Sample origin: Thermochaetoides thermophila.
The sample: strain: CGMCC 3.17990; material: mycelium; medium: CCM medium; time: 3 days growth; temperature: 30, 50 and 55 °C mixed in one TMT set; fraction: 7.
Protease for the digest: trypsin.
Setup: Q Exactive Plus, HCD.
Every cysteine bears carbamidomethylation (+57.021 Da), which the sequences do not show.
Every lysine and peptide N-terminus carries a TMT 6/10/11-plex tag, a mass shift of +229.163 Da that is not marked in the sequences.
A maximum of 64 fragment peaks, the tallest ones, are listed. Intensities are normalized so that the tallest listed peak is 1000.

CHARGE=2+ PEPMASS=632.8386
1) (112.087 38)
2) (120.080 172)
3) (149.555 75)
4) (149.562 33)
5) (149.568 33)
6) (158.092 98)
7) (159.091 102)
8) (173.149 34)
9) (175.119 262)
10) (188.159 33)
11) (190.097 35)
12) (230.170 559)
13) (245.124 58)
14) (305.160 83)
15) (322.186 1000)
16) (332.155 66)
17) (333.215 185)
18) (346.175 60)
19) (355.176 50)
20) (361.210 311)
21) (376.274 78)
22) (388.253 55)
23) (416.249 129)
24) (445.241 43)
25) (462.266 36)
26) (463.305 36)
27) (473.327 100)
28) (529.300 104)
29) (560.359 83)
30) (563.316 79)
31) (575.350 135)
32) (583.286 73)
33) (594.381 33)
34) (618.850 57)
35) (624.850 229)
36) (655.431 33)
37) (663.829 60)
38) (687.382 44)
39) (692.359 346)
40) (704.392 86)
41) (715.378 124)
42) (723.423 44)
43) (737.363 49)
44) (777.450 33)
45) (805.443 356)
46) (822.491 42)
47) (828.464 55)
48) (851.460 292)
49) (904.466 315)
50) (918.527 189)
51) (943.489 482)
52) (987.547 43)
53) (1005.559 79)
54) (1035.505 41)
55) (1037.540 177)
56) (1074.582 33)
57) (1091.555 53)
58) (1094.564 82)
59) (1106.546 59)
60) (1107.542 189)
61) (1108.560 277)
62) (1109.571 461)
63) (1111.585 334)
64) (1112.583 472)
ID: MPAWLDFR
Probability correct: 99%
PTMs: only the fixed ones
Molecular formula: C57[13C]4H90N13[15N]O13S
Mass error: -0.8 ppm
Share of listed intensity explained: 43%
Assignments:
322.19 y2
230.17 intact tag
943.49 b6
904.47 y7
361.21 b1
175.12 y1
333.22 a1
120.08 immonium F
715.38 b4
529.30 b3
159.09 immonium W
158.09 y1-NH3
305.16 y2-NH3
583.29 internal-PAWLD
828.46 b5
355.18 internal-PAW
687.38 a4
112.09 immonium R-NH3